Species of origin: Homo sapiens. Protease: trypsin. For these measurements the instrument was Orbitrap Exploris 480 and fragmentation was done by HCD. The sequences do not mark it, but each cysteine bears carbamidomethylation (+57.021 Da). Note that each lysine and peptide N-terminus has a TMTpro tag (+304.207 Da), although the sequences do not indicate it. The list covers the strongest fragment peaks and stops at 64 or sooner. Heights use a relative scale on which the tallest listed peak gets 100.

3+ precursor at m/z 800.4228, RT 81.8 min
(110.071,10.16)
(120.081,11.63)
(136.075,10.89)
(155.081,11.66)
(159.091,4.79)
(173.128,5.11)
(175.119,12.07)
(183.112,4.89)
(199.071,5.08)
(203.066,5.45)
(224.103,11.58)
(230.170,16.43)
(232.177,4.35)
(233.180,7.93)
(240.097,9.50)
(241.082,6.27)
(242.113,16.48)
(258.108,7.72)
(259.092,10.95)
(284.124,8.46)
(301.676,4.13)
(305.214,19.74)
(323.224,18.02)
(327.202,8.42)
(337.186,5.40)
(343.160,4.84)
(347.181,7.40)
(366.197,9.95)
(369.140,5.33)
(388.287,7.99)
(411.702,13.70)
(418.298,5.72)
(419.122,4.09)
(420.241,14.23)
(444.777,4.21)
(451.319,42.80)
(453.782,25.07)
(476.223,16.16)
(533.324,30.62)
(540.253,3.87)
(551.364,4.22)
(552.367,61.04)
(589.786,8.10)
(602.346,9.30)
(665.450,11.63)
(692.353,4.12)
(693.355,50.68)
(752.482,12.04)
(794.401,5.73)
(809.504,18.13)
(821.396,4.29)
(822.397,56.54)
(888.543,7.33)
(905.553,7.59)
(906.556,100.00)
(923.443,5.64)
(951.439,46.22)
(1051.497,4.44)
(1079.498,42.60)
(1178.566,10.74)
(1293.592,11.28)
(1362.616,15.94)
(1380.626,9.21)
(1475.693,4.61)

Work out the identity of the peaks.
451.319 = y(1) +K; 552.367 = y(2) +T; 665.450 = y(3) +I; 752.482 = y(4) +S; 809.504 = y(5) +G; 906.556 = y(6) +P; 453.782 = y(6) 2+; 420.241 = b(1) +D; 533.324 = b(2) +I; 693.355 = b(3) +C; 822.397 = b(4) +E; 951.439 = b(5) +E; 1079.498 = b(6) +Q; 1178.566 = b(7) +V; 1293.592 = b(8) +N[Deamidated]; 1380.626 = b(9) +S; 888.543 = y(6)-H2O; 444.777 = y(6)-H2O 2+; 602.346 = y(9)-H2O 2+; 1362.616 = b(9)-H2O; 1475.693 = b(10)-H2O; 794.401 = a(4); 923.443 = a(5); 1051.497 = a(6); 155.081 = internal-PG; 203.066 = internal-N[Deamidated]S; 224.103 = internal-PGS-H2O; 240.097 = internal-EQ-H2O; 241.082 = internal-EE-H2O; 242.113 = internal-PGS; 258.108 = internal-EQ; 259.092 = internal-EE; 343.160 = internal-QVN[Deamidated]; 419.122 = internal-CEE; 305.214 = whole tag

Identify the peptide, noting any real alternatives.
DICEEQVN[Deamidated]SLPGSITK
Posterior probability: 99%

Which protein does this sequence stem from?
Complement C3 (C3, P01024), residues 1156 to 1171.

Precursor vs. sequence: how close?
The calculated m/z equals 800.4255; accordingly, the error equals -3.4 ppm.

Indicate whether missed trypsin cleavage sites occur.
Count: 0.

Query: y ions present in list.
y1, y2, y3, y4, y5 and y6.